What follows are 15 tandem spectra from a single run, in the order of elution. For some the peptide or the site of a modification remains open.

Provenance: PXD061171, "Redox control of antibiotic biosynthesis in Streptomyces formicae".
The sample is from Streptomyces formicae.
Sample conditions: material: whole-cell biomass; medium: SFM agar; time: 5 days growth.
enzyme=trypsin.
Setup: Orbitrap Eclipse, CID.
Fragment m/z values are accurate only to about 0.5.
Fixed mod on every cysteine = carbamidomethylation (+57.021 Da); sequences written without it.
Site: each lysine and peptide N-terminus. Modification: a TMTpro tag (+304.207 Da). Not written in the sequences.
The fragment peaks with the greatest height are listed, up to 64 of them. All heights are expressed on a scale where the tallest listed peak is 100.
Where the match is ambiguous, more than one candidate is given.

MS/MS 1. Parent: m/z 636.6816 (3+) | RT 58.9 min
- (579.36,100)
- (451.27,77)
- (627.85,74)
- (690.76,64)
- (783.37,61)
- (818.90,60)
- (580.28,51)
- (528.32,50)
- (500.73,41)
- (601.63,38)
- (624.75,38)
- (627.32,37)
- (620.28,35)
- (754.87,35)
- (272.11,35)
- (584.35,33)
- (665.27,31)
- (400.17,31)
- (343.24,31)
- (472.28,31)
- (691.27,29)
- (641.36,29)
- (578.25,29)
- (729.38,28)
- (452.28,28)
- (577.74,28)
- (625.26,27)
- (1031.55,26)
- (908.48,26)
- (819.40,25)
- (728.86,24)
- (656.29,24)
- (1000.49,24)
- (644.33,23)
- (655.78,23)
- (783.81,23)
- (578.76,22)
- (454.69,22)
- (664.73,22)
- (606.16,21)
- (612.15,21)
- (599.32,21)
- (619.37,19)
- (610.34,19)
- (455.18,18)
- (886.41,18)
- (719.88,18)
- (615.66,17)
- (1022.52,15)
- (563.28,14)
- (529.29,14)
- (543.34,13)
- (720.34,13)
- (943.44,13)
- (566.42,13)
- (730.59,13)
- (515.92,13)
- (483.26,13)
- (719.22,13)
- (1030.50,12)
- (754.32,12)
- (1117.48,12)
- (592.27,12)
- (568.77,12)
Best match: GGPGAGGQGGPGLLGAGAPR, 0.99
Precursor mass error: -3.6 ppm
Source protein: histidine kinase (KY5_5722c, A0A291QG21)
Position in protein: 773-792
Observed mass: 1907.023 Da
Peak annotations:
ion	m/z
y2	272.11
y3	343.24
y4	400.17
y6	528.32
y7	641.36
y8	754.32
y10	908.48
y10^2	454.69
y11^2	483.26
y12	1022.52
b5	644.33
b8	886.41
b9	943.44
b10	1000.49
b10^2	500.73
b12^2	577.74
b14^2	690.76
b15^2	719.88
b16^2	754.87
b17^2	783.37
b18^2	818.90
b12-18^2	568.77
y6 isotope	529.29

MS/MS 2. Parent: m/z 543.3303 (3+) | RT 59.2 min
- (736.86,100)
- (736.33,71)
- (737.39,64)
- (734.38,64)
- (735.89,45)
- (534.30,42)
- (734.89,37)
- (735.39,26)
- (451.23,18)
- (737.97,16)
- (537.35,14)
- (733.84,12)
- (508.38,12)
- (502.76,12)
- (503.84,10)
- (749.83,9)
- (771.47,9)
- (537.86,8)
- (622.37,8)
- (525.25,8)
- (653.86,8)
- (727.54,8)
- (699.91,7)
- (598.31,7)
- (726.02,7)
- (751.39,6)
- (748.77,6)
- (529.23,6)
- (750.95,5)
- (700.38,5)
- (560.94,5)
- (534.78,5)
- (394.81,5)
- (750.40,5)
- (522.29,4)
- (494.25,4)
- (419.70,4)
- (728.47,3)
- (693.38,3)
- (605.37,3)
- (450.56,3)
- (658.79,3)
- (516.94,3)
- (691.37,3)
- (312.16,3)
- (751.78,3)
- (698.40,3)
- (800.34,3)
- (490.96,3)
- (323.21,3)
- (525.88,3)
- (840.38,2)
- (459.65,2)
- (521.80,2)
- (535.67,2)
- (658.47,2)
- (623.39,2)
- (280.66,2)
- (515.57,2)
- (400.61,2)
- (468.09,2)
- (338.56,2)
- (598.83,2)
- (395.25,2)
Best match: VRVEFANGK, 0.90
Precursor mass error: -0.7 ppm
Source protein: DUF4097 domain-containing protein (KY5_5708, A0A291QGT9)
Position in protein: 52-60
Observed mass: 1626.969 Da
Peak annotations:
ion	m/z
y1	451.23
y2	508.38
y3	622.37
y4	693.38
y5	840.38
y7^2	534.78
b4-17	771.47
precursor-18^3	537.35
y3 isotope	623.39

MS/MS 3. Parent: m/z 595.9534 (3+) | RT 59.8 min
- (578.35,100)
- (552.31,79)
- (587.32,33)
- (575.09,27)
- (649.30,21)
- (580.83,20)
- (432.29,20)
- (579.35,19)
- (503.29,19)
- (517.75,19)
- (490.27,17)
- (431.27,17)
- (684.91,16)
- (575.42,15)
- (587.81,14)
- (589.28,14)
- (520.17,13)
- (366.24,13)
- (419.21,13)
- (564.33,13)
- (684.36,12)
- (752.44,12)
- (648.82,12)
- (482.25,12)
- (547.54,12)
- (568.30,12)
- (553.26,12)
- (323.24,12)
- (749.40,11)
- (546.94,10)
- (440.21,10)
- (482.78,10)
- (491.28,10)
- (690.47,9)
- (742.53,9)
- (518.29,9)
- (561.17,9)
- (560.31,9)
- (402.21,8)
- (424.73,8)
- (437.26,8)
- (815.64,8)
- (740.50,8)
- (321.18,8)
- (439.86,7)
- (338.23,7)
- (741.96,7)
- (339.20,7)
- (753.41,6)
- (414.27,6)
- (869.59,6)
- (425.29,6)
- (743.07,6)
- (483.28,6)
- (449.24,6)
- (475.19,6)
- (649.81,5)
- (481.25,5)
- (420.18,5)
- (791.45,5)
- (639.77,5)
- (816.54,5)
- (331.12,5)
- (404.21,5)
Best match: DEAEVDAYVADER, 0.90
Precursor mass error: -0.3 ppm
Source protein: Lysophospholipase, Monoglyceride lipase, putative (KY5_7181, A0A291QKG1)
Position in protein: 222-234
Observed mass: 1784.838 Da
Peak annotations:
ion	m/z
y3	419.21
y4	490.27
y5	589.28
y6	752.44
b4	749.40
b6^2	482.25
b7^2	517.75
b9^2	648.82
b11^2	741.96
y3-17	402.21
y6 isotope	753.41

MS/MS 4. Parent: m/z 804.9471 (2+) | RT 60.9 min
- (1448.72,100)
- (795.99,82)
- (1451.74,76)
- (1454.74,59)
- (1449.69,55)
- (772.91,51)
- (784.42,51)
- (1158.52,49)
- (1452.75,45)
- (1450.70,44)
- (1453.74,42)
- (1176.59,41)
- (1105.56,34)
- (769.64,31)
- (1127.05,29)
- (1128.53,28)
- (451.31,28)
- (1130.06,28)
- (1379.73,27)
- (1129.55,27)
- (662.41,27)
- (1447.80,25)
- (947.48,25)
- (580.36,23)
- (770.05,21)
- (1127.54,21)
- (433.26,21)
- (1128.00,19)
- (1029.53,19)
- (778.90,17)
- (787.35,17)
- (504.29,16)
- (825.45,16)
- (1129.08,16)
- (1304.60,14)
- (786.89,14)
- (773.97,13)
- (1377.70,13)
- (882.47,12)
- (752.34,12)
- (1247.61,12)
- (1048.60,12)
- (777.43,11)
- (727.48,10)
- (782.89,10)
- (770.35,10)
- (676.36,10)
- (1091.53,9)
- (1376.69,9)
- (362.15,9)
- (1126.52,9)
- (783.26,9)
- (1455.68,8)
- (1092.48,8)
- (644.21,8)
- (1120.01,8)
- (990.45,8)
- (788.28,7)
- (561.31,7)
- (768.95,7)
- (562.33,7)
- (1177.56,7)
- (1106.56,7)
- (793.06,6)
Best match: GAAGTYGFEK, 0.99
Precursor mass error: -0.5 ppm
Source protein: Uncharacterized protein (KY5_6373, A0A291QI48)
Position in protein: 481-490
Observed mass: 1607.880 Da
Peak annotations:
ion	m/z
y1	451.31
y2	580.36
y3	727.48
y4	784.42
y5	947.48
y6	1048.60
y7	1105.56
y8	1176.59
y9	1247.61
b1	362.15
b2	433.26
b3	504.29
b4	561.31
b5	662.41
b6	825.45
b7	882.47
b8	1029.53
b9	1158.52
b5-18	644.21
precursor-18^2	795.99
y7 isotope	1106.56
y8 isotope	1177.56

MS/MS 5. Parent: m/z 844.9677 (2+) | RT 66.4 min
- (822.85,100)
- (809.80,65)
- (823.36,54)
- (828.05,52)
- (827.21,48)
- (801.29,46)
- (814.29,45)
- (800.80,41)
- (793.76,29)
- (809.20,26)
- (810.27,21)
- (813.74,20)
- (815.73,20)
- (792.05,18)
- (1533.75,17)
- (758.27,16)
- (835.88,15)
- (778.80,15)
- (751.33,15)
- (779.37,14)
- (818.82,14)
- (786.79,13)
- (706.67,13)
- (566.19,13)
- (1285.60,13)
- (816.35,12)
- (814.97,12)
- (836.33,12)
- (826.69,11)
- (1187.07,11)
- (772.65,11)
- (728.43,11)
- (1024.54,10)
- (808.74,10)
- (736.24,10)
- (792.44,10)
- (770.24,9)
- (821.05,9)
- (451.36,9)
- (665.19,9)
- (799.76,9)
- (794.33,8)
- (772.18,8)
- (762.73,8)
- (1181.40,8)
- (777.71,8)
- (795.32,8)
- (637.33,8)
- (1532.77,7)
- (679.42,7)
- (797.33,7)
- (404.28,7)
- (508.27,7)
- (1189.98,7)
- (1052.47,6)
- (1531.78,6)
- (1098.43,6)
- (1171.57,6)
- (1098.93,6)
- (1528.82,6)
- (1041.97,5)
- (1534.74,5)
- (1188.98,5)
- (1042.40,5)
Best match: VNFCAGVEGK, 0.90
Precursor mass error: -0.3 ppm
Source protein: Secreted trypsin-like serine protease (KY5_4673c, A0A291QDB6)
Position in protein: 214-223
Observed mass: 1687.921 Da
Peak annotations:
ion	m/z
y1	451.36
y2	508.27
y4	736.24
y7	1024.54
y8	1171.57
y9	1285.60
b1	404.28
b3	665.19
b7	1052.47
b8	1181.40
a4	797.33
precursor-18^2	835.88

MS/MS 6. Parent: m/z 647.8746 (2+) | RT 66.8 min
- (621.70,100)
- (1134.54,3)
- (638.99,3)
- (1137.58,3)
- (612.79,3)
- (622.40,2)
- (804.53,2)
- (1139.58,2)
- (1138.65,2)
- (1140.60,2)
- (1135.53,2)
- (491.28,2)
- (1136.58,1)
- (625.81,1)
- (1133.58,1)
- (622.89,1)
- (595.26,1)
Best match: WAVVTSATR, 0.60
Observed mass: 1293.735 Da
Peak annotations:
ion	m/z
y8	804.53
b1	491.28
precursor-18^2	638.99

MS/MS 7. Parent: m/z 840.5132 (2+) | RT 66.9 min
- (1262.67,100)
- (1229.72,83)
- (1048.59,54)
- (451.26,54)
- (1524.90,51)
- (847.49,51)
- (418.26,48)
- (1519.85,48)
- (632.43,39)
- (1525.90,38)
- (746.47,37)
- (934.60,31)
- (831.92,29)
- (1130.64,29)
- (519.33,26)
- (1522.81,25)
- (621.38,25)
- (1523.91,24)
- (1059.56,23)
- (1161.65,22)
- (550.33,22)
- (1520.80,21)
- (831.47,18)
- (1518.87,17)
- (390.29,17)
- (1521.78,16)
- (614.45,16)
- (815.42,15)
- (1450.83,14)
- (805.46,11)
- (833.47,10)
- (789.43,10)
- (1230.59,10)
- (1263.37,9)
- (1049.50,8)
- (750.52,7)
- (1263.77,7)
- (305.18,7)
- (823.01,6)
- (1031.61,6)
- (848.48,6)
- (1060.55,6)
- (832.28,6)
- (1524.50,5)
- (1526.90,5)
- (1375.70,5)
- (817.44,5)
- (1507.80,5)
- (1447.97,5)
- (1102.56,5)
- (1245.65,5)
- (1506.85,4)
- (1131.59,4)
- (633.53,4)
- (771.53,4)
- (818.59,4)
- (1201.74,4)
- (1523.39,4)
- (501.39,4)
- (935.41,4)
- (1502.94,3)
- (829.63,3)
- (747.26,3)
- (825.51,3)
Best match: ITINSPEAVK, 0.99
Precursor mass error: +0.2 ppm
Source protein: Maltose/maltodextrin ABC transporter, substrate binding periplasmic protein MalE (KY5_2223, A0A291Q685)
Position in protein: 226-235
Observed mass: 1679.012 Da
Peak annotations:
ion	m/z
y1	451.26
y2	550.33
y3	621.38
y4	750.52
y5	847.49
y6	934.60
y7	1048.59
y8	1161.65
y9	1262.67
b1	418.26
b2	519.33
b3	632.43
b4	746.47
b5	833.47
b7	1059.56
b8	1130.64
b9	1229.72
y5-18	829.63
y9-17	1245.65
b2-18	501.39
b3-18	614.45
b5-18	815.42
a1	390.29
a5	805.46
a8	1102.56
a9	1201.74
precursor-18^2	831.47
b3 isotope	633.53
y5 isotope	848.48
y6 isotope	935.41
y7 isotope	1049.50
b7 isotope	1060.55
b8 isotope	1131.59
b9 isotope	1230.59

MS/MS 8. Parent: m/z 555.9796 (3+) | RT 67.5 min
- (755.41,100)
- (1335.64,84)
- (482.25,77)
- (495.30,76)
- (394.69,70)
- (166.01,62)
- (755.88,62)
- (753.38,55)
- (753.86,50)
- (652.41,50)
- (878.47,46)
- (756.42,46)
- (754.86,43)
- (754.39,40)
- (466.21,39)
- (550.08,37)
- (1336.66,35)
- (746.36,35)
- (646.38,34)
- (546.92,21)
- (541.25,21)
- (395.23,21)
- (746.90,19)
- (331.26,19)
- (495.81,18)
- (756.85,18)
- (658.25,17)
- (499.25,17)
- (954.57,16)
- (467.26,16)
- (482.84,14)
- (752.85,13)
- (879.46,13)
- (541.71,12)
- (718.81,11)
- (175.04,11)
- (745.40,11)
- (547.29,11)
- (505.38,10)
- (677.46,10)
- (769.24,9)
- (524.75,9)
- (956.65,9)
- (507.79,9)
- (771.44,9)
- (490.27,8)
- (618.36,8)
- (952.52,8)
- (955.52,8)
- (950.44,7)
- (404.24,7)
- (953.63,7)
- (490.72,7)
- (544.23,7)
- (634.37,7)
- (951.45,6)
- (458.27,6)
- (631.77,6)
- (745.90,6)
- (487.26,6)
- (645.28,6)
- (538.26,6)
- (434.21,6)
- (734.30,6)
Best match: VTFPELTQDRR, 0.99
Precursor mass error: -0.1 ppm
Source protein: Ribosome-recycling factor (frr, A0A291QH91)
Position in protein: 100-110
Observed mass: 1664.917 Da
Peak annotations:
ion	m/z
y1	175.04
y2	331.26
y2^2	166.01
y6^2	394.69
y8^2	507.79
y10^2	631.77
b1	404.24
b2	505.38
b3	652.41
b5	878.47
b7^2	546.92
b9	1335.64
b10^2	746.36
y5-17	658.25
y6-17	771.44
b3-18	634.37
y8-17^2 or y8-18^2	499.25
precursor-18^3	550.08
b5 isotope	879.46
b9 isotope	1336.66

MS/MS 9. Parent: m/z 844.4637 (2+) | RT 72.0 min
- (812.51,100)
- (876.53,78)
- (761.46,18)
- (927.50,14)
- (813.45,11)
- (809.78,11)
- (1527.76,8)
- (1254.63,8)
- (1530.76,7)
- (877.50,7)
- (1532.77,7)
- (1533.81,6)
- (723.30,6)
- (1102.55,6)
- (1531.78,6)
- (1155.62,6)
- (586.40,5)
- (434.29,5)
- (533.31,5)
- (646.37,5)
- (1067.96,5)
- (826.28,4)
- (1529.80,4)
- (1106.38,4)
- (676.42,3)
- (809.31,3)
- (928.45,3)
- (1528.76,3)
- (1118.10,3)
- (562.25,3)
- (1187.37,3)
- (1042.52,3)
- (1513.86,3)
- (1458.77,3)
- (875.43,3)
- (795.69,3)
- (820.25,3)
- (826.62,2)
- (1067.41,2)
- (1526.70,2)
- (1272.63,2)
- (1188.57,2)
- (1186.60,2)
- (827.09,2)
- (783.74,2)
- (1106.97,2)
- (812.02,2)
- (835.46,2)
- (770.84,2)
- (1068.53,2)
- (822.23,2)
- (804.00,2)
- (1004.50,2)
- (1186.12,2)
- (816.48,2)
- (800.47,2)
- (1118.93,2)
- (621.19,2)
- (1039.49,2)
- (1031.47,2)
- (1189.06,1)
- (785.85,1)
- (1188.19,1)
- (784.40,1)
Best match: EVLDDPELGGLAR, 0.99
Precursor mass error: +0.9 ppm
Source protein: Uncharacterized protein (KY5_1824c, A0A291Q5F9)
Position in protein: 373-385
Observed mass: 1686.913 Da
Peak annotations:
ion	m/z
y6	586.40
y8	812.51
y9	927.50
y10	1042.52
y11	1155.62
b1	434.29
b2	533.31
b3	646.37
b4	761.46
b5	876.53
b7	1102.55
b9	1272.63
b12	1513.86
y8 isotope	813.45
b5 isotope	877.50
y9 isotope	928.45

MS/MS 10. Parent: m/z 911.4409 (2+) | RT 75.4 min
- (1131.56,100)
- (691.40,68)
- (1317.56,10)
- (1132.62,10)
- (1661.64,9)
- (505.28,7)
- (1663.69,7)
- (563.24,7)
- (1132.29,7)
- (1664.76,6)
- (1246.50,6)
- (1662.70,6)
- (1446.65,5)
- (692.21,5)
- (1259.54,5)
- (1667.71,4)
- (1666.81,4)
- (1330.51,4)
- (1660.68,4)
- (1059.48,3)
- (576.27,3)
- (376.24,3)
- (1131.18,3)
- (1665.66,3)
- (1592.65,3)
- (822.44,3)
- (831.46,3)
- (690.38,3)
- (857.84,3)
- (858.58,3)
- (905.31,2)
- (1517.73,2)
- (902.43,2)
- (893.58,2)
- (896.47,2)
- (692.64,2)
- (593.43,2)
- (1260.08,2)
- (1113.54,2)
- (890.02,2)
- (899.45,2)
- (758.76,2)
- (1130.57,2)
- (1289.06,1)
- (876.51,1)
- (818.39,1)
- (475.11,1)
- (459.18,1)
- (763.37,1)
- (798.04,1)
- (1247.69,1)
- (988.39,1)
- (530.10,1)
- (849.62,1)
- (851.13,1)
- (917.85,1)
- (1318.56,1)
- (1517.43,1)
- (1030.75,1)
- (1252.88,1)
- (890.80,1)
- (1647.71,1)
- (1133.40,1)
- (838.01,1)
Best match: AEADPEAAAEAWMR, 0.99
Precursor mass error: -0.8 ppm
Source protein: Siderophore biosynthesis non-ribosomal peptide synthetase modules (KY5_3423, A0A291Q9R1)
Position in protein: 93-106
Observed mass: 1820.867 Da
Peak annotations:
ion	m/z
y4	563.24
y8	905.31
y10	1131.56
y11	1246.50
y12	1317.56
y13	1446.65
b1	376.24
b2	505.28
b3	576.27
b4	691.40
b8	1059.48
b9	1130.57
b10	1259.54
b11	1330.51
b13	1647.71
y11 isotope	1247.69
y12 isotope	1318.56

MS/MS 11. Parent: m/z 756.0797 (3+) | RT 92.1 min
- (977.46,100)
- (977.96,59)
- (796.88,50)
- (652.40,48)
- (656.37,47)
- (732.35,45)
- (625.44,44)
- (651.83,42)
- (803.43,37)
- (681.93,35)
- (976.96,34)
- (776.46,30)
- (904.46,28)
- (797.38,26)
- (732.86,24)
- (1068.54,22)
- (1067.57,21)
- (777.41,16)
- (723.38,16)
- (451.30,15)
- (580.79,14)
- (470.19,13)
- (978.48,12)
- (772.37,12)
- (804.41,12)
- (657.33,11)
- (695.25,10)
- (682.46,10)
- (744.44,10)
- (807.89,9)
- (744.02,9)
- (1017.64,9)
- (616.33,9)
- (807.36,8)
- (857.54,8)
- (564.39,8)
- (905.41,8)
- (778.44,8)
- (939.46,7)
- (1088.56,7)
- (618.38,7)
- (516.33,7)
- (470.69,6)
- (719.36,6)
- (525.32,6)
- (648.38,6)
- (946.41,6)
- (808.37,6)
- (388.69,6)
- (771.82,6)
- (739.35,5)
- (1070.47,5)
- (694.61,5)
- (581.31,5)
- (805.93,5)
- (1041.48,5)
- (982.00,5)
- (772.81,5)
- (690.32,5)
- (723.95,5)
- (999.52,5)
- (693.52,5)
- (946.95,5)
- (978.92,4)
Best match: SLLSEGGTEALTFPALAER, 0.90
Precursor mass error: -0.2 ppm
Observed mass: 2265.217 Da
Peak annotations:
ion	m/z
y6	656.37
y7	803.43
y8	904.46
y9	1017.64
y10	1088.56
b3	618.38
b10^2	625.44
b11^2	681.93
b12^2	732.35
b13^2	805.93
b17^2	982.00
y4-18	470.19
b9-18^2	580.79
b10-18^2	616.33
b12-18^2	723.38
b13-18^2	796.88
y6 isotope	657.33
y7 isotope	804.41
y8 isotope	905.41

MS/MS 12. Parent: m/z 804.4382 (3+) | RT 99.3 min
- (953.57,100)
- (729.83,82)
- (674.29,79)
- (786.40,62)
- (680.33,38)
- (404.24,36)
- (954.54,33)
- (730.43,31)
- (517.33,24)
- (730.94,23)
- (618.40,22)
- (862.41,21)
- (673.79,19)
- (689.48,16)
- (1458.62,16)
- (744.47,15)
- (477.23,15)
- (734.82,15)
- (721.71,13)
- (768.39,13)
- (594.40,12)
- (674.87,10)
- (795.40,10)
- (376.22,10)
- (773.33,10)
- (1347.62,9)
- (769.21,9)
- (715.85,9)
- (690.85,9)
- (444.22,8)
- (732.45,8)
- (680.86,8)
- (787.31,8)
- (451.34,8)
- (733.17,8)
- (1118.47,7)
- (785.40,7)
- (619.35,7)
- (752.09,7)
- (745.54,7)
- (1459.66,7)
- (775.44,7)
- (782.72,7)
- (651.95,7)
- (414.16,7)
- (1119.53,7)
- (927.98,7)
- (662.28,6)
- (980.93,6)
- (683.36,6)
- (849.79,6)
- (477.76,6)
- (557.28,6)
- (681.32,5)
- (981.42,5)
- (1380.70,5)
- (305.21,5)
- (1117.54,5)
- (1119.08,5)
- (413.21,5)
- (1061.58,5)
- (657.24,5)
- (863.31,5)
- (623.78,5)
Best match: VAEEEPDLDGVPEGILGLVR, 0.90
Precursor mass error: +0.5 ppm
Source protein: Putative serine/threonine protein kinase (KY5_3665, A0A291QB31)
Position in protein: 231-250
Observed mass: 2410.293 Da
Peak annotations:
ion	m/z
y4	444.22
y5	557.28
y9	953.57
y9^2	477.23
y15^2	775.44
b1	404.24
b5	862.41
b8^2	594.40
b10^2	680.33
b11	1458.62
b11^2	729.83
b15^2	927.98
b19^2	1119.08
a1	376.22
b5 isotope	863.31
y9 isotope	954.54
b11 isotope	1459.66

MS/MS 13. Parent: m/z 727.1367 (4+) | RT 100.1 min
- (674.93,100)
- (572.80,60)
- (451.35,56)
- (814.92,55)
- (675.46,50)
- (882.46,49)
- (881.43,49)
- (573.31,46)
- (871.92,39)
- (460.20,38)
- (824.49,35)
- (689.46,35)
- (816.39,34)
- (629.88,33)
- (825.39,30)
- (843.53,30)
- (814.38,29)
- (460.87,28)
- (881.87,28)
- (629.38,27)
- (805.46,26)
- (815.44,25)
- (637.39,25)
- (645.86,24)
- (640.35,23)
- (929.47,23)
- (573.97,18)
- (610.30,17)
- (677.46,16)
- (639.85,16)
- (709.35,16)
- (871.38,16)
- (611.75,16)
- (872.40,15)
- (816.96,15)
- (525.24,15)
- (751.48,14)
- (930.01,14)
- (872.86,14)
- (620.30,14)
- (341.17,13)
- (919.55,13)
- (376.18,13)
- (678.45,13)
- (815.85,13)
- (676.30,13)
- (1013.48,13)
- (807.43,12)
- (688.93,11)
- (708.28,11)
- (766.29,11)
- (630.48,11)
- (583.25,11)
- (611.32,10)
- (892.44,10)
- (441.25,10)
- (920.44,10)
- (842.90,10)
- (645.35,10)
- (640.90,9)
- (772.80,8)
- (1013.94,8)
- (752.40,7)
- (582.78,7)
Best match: APFGFGPADGGPSWLPQPANWK, 0.99
Precursor mass error: -1.1 ppm
Source protein: Alpha-glucosidase (KY5_2226, A0A291Q728)
Position in protein: 422-443
Observed mass: 2904.518 Da
Peak annotations:
ion	m/z
y1	451.35
y2	637.39
y3	751.48
y5	919.55
y7^2	572.80
y8^2	629.38
y11^2	814.92
y12^2	842.90
y13^2	871.92
b4	677.46
b5	824.49
b9^2	582.78
b11^2	639.85
b16^2	930.01
y4-17 or y11-18^2	805.46
b15^2 or b6	881.43
y3 isotope	752.40
y5 isotope	920.44

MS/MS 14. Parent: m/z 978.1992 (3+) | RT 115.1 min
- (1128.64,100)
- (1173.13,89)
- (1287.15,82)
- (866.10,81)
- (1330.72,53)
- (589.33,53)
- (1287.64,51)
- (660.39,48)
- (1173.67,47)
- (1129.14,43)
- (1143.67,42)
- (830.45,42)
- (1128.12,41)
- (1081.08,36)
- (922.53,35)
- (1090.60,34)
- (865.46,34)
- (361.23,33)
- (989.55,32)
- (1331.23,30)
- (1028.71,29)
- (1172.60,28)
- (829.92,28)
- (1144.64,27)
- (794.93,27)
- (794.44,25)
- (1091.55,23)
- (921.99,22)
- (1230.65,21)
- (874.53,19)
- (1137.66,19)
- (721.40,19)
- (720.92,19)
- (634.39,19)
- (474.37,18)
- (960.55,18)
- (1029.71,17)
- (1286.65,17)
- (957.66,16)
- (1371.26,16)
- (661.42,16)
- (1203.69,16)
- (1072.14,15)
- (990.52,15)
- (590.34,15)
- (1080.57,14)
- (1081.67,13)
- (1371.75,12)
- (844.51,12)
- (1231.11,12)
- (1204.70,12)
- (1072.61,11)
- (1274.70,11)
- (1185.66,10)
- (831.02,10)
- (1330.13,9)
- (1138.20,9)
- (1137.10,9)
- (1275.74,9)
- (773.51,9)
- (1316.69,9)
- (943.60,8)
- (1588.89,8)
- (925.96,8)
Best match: DITPLLADPEAFAALTDTLADLSVR, 0.99
Precursor mass error: -0.3 ppm
Source protein: Adenine phosphoribosyltransferase (apt, A0A291Q492)
Position in protein: 30-54
Observed mass: 2931.576 Da
Peak annotations:
ion	m/z
y3	361.23
y4	474.37
y5	589.33
y6	660.39
y7	773.51
y8	874.53
y9	989.55
y10	1090.60
y11	1203.69
y12	1274.70
b3	634.39
b5	844.51
b6	957.66
b7	1028.71
b8	1143.67
b12^2	794.93
b13^2	829.92
b14^2	865.46
b15^2	921.99
b18^2	1080.57
b19^2	1137.10
b20^2	1173.13
b21^2	1230.65
b22^2	1287.15
b23^2	1330.13
y10-18	1072.61
y11-18	1185.66
b19-18^2	1128.12
y5 isotope	590.34
y6 isotope	661.42
y9 isotope	990.52
b7 isotope	1029.71
y10 isotope	1091.55
b8 isotope	1144.64
y11 isotope	1204.70
y12 isotope	1275.74

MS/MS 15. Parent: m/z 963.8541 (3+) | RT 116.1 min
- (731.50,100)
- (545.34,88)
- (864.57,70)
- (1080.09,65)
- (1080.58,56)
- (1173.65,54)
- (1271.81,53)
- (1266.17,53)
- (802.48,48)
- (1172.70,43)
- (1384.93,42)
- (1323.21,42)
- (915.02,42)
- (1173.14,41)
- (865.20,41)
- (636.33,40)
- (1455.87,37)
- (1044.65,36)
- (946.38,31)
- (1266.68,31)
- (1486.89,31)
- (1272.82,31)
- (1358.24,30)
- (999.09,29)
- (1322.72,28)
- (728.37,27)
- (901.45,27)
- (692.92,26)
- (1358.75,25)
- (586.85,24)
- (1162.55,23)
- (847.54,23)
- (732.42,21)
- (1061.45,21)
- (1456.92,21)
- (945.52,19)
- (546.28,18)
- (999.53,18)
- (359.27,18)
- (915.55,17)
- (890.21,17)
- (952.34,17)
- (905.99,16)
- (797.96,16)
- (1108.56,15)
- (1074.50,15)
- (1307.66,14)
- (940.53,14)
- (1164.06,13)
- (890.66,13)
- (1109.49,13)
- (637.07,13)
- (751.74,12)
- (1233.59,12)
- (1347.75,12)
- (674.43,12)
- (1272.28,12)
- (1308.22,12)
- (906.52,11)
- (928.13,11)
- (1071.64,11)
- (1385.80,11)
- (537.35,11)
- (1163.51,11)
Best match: DALLGADLVVLASNATCVAGEWLAR, 0.99
Precursor mass error: +0.5 ppm
Source protein: Ornithine cyclodeaminase (KY5_6018, A0A291QHP5)
Position in protein: 161-185
Observed mass: 2888.540 Da
Peak annotations:
ion	m/z
y3	359.27
y4	545.34
y5	674.43
y6	731.50
y7	802.48
y8	901.45
y9	1061.45
y10	1162.55
y11	1233.59
y12	1347.75
b9	1172.70
b10	1271.81
b11	1384.93
b12	1455.87
b12^2	728.37
b15^2	864.57
b16^2	915.02
b18^2	1044.65
b19^2	1080.09
b20^2	1108.56
b21^2	1173.14
b22^2	1266.17
b23^2	1322.72
b24^2	1358.24
y4 isotope	546.28
y6 isotope	732.42
y10 isotope	1163.51
b11 isotope	1385.80
b12 isotope	1456.92